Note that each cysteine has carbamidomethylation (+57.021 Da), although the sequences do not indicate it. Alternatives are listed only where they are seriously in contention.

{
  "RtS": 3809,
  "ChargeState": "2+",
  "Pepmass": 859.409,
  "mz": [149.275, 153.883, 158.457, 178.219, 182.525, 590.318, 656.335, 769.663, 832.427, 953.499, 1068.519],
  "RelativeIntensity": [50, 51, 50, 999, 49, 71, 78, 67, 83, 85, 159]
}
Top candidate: EFMK(gg)DTDSINLYK
Est. probability: 0.60
Precursor neutral mass: 1716.803 Da
Peaks accounted for:
953.499,y8
1068.519,y9

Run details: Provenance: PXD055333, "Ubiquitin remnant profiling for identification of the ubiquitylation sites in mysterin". This sample is of Homo sapiens origin. Recorded for this sample: strain: HEK293T; material: cells; genotype: mysterin RING finger and ATPase mutant (H4014N/K2426A/K2775A) overexpression; extract: K-ε-GG ubiquitin remnant peptide enrichment. The protein sample was treated with trypsin for digestion. Measured on Orbitrap Fusion Lumos (HCD).